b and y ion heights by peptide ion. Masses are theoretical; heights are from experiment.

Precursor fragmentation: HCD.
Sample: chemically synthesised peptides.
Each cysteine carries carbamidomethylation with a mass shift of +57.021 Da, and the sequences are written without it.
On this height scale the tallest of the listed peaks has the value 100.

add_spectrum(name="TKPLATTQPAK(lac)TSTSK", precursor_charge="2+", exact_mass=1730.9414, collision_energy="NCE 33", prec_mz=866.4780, ms2=[(147.113, 14, "y1"), (230.150, 18, "b2"), (234.145, 6, "y2"), (335.193, 5, "y3"), (422.225, 8, "y4"), (523.272, 17, "y5"), (723.388, 9, "y6"), (751.907, 31, "y14 2+"), (794.425, 5, "y7"), (815.954, 4, "y15 2+"), (841.478, 5, "b8"), (891.478, 100, "y8"), (1019.537, 11, "y9"), (1120.584, 24, "y10"), (1221.632, 40, "y11"), (1292.669, 41, "y12"), (1405.753, 7, "y13"), (1502.806, 37, "y14")])

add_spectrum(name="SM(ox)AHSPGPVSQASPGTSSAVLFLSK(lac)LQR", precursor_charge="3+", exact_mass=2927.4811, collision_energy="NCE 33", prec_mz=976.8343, ms2=[(175.119, 30, "y1"), (303.178, 18, "y2"), (391.169, 7, "b8 2+"), (416.262, 23, "y3"), (440.703, 13, "b9 2+"), (443.171, 9, "b4"), (530.203, 33, "b5"), (583.767, 15, "b12 2+"), (616.378, 21, "y4"), (684.277, 17, "b7"), (703.410, 85, "y5"), (816.494, 63, "y6"), (838.473, 15, "y15 2+"), (841.876, 9, "b18 2+"), (880.398, 29, "b9"), (963.562, 92, "y7"), (967.430, 9, "b10"), (1076.646, 100, "y8"), (1095.489, 9, "b11"), (1166.526, 19, "b12"), (1175.715, 55, "y9"), (1246.752, 26, "y10"), (1253.558, 47, "b13"), (1333.784, 23, "y11"), (1420.816, 21, "y12"), (1578.885, 14, "y14"), (1675.938, 40, "y15"), (1762.970, 10, "y16")])

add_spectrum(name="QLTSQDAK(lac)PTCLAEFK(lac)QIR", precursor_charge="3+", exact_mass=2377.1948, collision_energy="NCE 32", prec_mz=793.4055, ms2=[(175.119, 95, "y1"), (242.150, 36, "b2"), (288.203, 26, "y2"), (308.692, 1, "y4 2+"), (343.198, 36, "b3"), (382.227, 24, "y5 2+"), (416.262, 58, "y3"), (446.748, 4, "y6 2+"), (472.738, 1, "b8 2+"), (558.288, 11, "b5"), (571.788, 4, "b10 2+"), (616.378, 34, "y4"), (618.824, 5, "y9 2+"), (673.315, 22, "b6"), (708.345, 23, "b12 2+"), (744.352, 39, "b7"), (763.446, 83, "y5"), (817.932, 1, "y12 2+"), (892.489, 91, "y6"), (944.468, 40, "b8"), (963.526, 100, "y7"), (981.977, 1, "b16 2+"), (1076.610, 33, "y8"), (1142.569, 10, "b10"), (1302.599, 1, "b11"), (1415.683, 13, "b12")])

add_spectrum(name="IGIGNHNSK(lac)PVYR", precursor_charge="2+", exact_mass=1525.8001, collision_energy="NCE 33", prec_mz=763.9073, ms2=[(171.113, 9, "b2"), (175.119, 35, "y1"), (284.197, 4, "b3"), (338.182, 16, "y2"), (341.218, 5, "b4"), (455.261, 3, "b5"), (534.303, 89, "y4"), (536.780, 26, "y8 2+"), (592.320, 17, "b6"), (593.802, 13, "y9 2+"), (622.313, 20, "y10 2+"), (678.855, 19, "y11 2+"), (706.363, 22, "b7"), (707.365, 42, "y12 2+"), (734.420, 21, "y5"), (793.395, 9, "b8"), (821.452, 55, "y6"), (935.495, 100, "y7"), (993.511, 18, "b9"), (1072.553, 46, "y8"), (1186.596, 14, "y9"), (1189.632, 5, "b11"), (1243.618, 29, "y10"), (1352.696, 4, "b12")])

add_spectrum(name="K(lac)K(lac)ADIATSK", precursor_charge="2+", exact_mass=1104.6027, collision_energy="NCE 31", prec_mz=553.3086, ms2=[(147.113, 64, "y1"), (234.145, 34, "y2"), (294.155, 20, "b4 2+"), (317.674, 2, "y6 2+"), (335.193, 27, "y3"), (386.216, 9, "b6 2+"), (401.239, 37, "b2"), (406.230, 17, "y4"), (453.251, 8, "y8 2+"), (472.277, 23, "b3"), (480.256, 10, "b8 2+"), (519.314, 21, "y5"), (587.304, 12, "b4"), (634.341, 19, "y6"), (700.388, 12, "b5"), (705.378, 100, "y7"), (771.425, 5, "b6"), (872.472, 8, "b7"), (905.494, 41, "y8")])

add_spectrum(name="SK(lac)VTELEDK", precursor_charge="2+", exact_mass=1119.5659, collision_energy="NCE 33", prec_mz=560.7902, ms2=[(147.113, 19, "y1"), (262.140, 24, "y2"), (288.155, 72, "b2"), (387.224, 13, "b3"), (391.182, 15, "y3"), (488.271, 2, "b4"), (504.266, 22, "y4"), (517.274, 4, "y8 2+"), (633.309, 12, "y5"), (734.357, 75, "y6"), (833.425, 100, "y7"), (1033.541, 1, "y8")])

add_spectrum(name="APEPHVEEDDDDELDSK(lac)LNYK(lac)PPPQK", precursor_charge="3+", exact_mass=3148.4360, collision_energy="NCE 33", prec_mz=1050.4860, ms2=[(147.113, 3, "y1"), (298.140, 3, "b3"), (372.224, 19, "y3"), (469.277, 35, "y4"), (566.330, 100, "y5"), (631.320, 3, "b6"), (675.260, 4, "b12 2+"), (739.781, 3, "b13 2+"), (766.446, 10, "y6"), (1043.552, 15, "y8"), (1119.459, 3, "b10"), (1156.636, 11, "y9"), (1349.513, 7, "b12"), (1478.555, 7, "b13"), (1591.639, 4, "b14"), (1706.666, 3, "b15"), (1793.698, 4, "b16")])

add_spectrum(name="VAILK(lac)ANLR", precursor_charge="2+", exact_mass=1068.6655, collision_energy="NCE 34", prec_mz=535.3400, ms2=[(171.113, 32, "b2"), (175.119, 8, "y1"), (284.197, 19, "b3"), (288.203, 3, "y2"), (337.203, 4, "y5 2+"), (393.745, 16, "y6 2+"), (397.281, 2, "b4"), (402.246, 9, "y3"), (450.287, 3, "y7 2+"), (473.283, 49, "y4"), (485.806, 1, "y8 2+"), (597.397, 1, "b5"), (668.434, 1, "b6"), (673.399, 87, "y5"), (786.483, 100, "y6"), (899.567, 48, "y7"), (970.604, 22, "y8")])

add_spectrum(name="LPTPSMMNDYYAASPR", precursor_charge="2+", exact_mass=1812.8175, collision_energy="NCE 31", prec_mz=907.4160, ms2=[(175.119, 100, "y1"), (211.144, 13, "b2"), (272.172, 11, "y2"), (359.204, 10, "y3"), (430.241, 1, "y4"), (501.278, 6, "y5"), (627.317, 7, "b6"), (664.341, 5, "y6"), (751.824, 19, "y13 2+"), (827.405, 7, "y7"), (942.432, 4, "y8"), (1056.474, 11, "y9"), (1150.491, 1, "b10"), (1187.515, 8, "y10"), (1318.555, 11, "y11"), (1405.588, 5, "y12"), (1455.628, 1, "b13"), (1502.640, 10, "y13")])

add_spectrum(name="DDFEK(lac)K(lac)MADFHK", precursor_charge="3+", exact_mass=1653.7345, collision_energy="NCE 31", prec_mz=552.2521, ms2=[(142.589, 1, "y2 2+"), (147.113, 44, "y1"), (216.124, 2, "y3 2+"), (231.061, 82, "b2"), (284.172, 54, "y2"), (309.156, 9, "y5 2+"), (374.676, 7, "y6 2+"), (378.130, 22, "b3"), (431.240, 53, "y3"), (454.206, 4, "b6 2+"), (474.734, 25, "y7 2+"), (507.172, 6, "b4"), (546.267, 47, "y4"), (574.792, 52, "y8 2+"), (617.304, 100, "y5"), (639.313, 20, "y9 2+"), (707.288, 20, "b5"), (712.848, 28, "y10 2+"), (748.345, 97, "y6"), (770.361, 5, "y11 2+"), (907.404, 3, "b6"), (948.461, 46, "y7"), (1148.577, 15, "y8"), (1277.620, 5, "y9")])

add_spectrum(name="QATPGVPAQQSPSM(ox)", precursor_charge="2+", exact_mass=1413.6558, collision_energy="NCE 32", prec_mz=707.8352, ms2=[(166.053, 41, "y1"), (200.103, 81, "b2"), (253.085, 27, "y2"), (301.151, 51, "b3"), (350.138, 100, "y3"), (437.170, 30, "y4"), (554.293, 40, "b6"), (565.229, 7, "y5"), (651.346, 8, "b7"), (764.324, 7, "y7"), (850.442, 12, "b9"), (861.377, 69, "y8"), (978.500, 73, "b10"), (1065.532, 3, "b11"), (1114.520, 14, "y11"), (1215.567, 6, "y12"), (1249.617, 4, "b13")])

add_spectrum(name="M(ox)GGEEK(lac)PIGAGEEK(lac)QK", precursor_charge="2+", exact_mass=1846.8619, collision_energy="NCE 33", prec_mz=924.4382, ms2=[(147.113, 5, "y1"), (205.064, 11, "b2"), (262.086, 5, "b3"), (275.171, 3, "y2"), (391.128, 14, "b4"), (475.287, 9, "y3"), (520.171, 11, "b5"), (564.798, 3, "y10 2+"), (604.330, 7, "y4"), (664.856, 4, "y11 2+"), (720.287, 9, "b6"), (733.373, 3, "y5"), (790.394, 16, "y6"), (861.431, 6, "y7"), (918.453, 38, "y8"), (1031.537, 6, "y9"), (1128.589, 100, "y10"), (1328.706, 10, "y11"), (1457.748, 4, "y12")])

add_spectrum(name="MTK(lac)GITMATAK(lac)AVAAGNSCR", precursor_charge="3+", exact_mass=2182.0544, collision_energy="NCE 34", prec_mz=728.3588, ms2=[(175.119, 83, "y1"), (233.095, 11, "b2"), (332.645, 8, "y6 2+"), (433.212, 18, "b3"), (453.725, 12, "b8 2+"), (490.233, 21, "b4"), (504.249, 5, "b9 2+"), (593.246, 38, "y5"), (603.317, 34, "b5"), (639.825, 20, "b11 2+"), (674.836, 6, "y13 2+"), (675.344, 15, "b12 2+"), (704.365, 23, "b6"), (824.426, 8, "b16 2+"), (835.405, 87, "b7"), (906.442, 100, "b8"), (1007.490, 24, "b9"), (1078.527, 39, "b10"), (1278.643, 10, "b11"), (1349.680, 8, "b12")])

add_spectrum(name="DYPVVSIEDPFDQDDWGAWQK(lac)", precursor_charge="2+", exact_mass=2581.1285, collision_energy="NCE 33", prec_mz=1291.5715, ms2=[(279.098, 58, "b2"), (376.150, 100, "b3"), (475.219, 41, "b4"), (574.287, 14, "b5"), (661.319, 6, "b6"), (661.330, 6, "y5"), (1077.464, 7, "y8"), (1205.522, 8, "y9"), (1320.549, 7, "y10"), (1564.670, 19, "y12")])